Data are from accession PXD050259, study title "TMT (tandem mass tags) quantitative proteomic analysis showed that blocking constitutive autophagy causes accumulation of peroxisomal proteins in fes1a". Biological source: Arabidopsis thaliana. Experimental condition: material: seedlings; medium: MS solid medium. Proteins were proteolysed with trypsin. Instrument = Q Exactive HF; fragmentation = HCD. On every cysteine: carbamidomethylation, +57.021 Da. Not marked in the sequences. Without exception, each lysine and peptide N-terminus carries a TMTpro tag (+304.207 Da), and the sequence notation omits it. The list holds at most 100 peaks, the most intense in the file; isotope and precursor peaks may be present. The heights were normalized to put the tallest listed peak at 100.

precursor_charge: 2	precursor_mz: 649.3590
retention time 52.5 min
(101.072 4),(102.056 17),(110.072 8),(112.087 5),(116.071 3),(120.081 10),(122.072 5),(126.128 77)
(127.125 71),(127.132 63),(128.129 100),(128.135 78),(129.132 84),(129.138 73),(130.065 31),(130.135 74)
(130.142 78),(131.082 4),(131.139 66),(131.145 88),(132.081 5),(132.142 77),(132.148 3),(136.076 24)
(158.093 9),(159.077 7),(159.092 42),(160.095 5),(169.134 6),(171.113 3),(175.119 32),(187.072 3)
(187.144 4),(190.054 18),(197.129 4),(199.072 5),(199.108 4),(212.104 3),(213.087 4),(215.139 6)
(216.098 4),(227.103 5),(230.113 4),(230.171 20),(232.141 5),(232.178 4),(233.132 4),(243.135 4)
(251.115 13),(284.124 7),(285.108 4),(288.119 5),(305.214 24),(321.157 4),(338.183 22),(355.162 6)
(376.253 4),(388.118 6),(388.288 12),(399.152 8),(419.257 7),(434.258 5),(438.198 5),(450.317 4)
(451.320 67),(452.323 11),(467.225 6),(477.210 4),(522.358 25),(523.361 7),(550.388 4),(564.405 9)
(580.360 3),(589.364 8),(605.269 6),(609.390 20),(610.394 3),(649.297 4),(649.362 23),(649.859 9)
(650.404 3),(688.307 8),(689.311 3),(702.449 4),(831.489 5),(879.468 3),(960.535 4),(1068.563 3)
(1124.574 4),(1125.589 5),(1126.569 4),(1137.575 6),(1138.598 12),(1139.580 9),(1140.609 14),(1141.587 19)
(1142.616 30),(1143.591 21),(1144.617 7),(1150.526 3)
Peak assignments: y1 +R 175.119, y2 +Y 338.183, y3 +E 467.225, y7 879.468, b1 +N 419.257, b3 +LG 589.364, b4 +L 702.449, b5 +E 831.489, b6 +E 960.535, y1-NH3 158.093, y2-NH3 321.157, precursor++ 649.362, imm(E) 102.056, imm(R-NH3) 112.087, imm(Y) 136.076, tag ion 305.214, tag reporter 126.128, tag reporter 127.125, tag reporter 127.132, tag reporter 128.129, tag reporter 128.135, tag reporter 129.132, tag reporter 129.138, tag reporter 130.135, tag reporter 130.142, tag reporter 131.139, tag reporter 131.145, tag reporter 132.142, tag reporter 132.148, precursor++ isotope 649.859
Leading candidate: NLGLEEYR [near certain]
Formula: C51[13C]7H93N13[15N]2O18
Monoisotopic mass: 1296.6999 Da
Error: +2.8 ppm
Share of listed intensity explained: 64%
Bond coverage: 6 of 7
Residues the ladder does not order: L2-G3